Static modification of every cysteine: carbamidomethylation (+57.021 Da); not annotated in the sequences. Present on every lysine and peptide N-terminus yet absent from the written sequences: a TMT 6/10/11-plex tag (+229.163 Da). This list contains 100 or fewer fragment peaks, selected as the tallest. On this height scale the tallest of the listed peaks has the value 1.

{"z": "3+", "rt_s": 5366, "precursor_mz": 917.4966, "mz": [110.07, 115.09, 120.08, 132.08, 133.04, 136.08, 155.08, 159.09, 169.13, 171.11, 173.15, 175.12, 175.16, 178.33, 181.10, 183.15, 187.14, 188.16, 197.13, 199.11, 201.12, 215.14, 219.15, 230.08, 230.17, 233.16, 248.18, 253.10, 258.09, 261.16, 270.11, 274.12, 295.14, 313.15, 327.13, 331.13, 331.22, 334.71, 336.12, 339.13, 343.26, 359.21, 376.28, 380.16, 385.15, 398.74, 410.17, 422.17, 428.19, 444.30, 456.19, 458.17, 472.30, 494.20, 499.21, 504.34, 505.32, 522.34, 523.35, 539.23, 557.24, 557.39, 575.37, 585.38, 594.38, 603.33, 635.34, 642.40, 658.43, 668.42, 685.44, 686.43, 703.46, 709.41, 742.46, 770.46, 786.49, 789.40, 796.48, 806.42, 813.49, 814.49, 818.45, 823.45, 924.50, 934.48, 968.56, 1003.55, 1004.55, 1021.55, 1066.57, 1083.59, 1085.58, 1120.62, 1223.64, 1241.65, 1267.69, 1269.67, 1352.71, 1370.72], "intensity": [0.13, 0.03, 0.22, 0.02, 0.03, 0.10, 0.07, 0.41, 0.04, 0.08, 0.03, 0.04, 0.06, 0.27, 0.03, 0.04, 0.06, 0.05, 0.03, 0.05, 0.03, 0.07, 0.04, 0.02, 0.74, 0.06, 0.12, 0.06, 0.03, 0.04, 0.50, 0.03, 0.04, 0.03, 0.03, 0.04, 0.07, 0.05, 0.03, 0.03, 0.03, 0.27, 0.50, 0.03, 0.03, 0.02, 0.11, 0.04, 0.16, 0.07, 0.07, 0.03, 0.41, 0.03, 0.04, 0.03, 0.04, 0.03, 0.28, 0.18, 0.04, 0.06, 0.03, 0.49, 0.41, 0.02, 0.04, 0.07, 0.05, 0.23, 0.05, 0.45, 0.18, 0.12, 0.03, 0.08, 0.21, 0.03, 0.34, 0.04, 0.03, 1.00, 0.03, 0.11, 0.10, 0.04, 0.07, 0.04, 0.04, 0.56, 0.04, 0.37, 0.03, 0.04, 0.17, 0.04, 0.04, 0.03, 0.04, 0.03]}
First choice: ELLTQPGDWTLFVPTNDAFK
Est. probability: 99%
Formula: C123[13C]8H198N26[15N]2O36; Cleavages seen: 18 of 19; Protein match: Periostin (POSTN, Q15063); Protein positions: 523-542; Order taken from the database: P6-G7
Ion assignments:
- y(1), 376.28
- y(2), 523.35
- y(3), 594.38
- y(4), 709.41
- y(5), 823.45
- y(6), 924.50
- y(7), 1021.55
- y(8), 1120.62
- y(9), 1267.69
- b(1), 359.21
- b(2), 472.30
- b(3), 585.38
- b(4), 686.43
- b(5), 814.49
- b(7), 968.56
- b(8), 1083.59
- b(9), 1269.67
- b(10), 1370.72
- y(5)-NH3, 806.42
- y(7)-H2O, 1003.55
- b(4)-H2O, 668.42
- b(5)-H2O, 796.48
- b(8)-NH3, 1066.57
- b(10)-H2O, 1352.71
- a(1), 331.22
- a(2), 444.30
- a(3), 557.39
- a(4), 658.43
- a(5), 786.49
- int PG, 155.08
- int VP-CO, 169.13
- int PT-CO, 171.11
- int PT-H2O, 181.10
- int LT-CO, 187.14
- int VP, 197.13
- int PT, 199.11
- int LT, 215.14
- int ND, 230.08
- int LF-CO, 233.16
- int LF, 261.16
- int PGD, 270.11
- int PTN-H2O, 295.14
- int PTN, 313.15
- int TND, 331.13
- int PGDW, 456.19
- int PTNDA, 499.21
- int PGDWT, 557.24
- Imm-F, 120.08
- Imm-W, 159.09
- whole tag, 230.17
- y(7)-H2O 13C, 1004.55

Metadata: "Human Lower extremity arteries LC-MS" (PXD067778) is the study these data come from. Origin (species): Homo sapiens. Conditions of this sample: material: lower extremity artery. Digested with trypsin. Which instrument and fragmentation? TripleTOF 5600 and HCD.